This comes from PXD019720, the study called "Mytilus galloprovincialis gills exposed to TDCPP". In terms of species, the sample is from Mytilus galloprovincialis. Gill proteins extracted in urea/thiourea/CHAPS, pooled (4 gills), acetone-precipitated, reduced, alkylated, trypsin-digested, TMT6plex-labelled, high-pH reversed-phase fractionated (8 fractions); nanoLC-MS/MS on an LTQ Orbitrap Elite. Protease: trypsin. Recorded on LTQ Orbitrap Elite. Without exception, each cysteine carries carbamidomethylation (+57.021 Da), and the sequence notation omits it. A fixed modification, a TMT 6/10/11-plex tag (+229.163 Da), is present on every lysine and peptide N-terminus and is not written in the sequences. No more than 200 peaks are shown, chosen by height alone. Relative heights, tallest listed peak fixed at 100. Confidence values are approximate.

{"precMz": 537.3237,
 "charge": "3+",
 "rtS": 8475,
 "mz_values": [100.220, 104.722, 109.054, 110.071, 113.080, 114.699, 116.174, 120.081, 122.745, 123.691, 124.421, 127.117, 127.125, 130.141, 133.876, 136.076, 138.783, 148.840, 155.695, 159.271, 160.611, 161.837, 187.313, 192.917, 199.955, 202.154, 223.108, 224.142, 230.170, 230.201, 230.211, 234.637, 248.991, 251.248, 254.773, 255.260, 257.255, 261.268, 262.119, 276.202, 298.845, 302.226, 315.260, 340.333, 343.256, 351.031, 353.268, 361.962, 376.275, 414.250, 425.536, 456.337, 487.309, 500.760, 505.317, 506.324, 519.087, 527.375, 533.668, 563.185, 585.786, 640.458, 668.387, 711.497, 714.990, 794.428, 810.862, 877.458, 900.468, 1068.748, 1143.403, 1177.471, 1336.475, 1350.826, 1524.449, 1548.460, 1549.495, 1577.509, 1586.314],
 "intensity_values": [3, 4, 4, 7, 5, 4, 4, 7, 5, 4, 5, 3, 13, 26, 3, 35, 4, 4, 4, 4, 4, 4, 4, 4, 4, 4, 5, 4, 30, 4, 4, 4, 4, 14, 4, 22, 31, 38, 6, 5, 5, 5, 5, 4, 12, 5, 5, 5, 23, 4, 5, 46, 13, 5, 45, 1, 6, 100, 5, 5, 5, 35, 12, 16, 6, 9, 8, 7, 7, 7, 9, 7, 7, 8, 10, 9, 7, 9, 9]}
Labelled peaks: 376.28 [y1 +K] | 505.32 [y2 +E] | 668.39 [y3 +Y] | 343.26 [b1 +I] | 456.34 [b2 +L] | 527.38 [b3 +A] | 640.46 [b4 +I] | 711.50 [b5 +A] | 487.31 [y2-H2O] | 794.43 [y5-H2O] | 315.26 [a1] | 136.08 [Y immonium] | 230.17 [cleaved tag] | 127.13 [reporter] | 130.14 [reporter] | 506.32 [y2 M+1]
What it could be: {"ILAIASGSYEK": 0.99}
PTMs: only the fixed ones
Elemental formula: C68[13C]8H126N14[15N]2O21
Calculated mass: 1608.9493 Da
Bond coverage: 8 of 10
Taxon: Mytilus galloprovincialis
Measured neutral mass: 1608.949 Da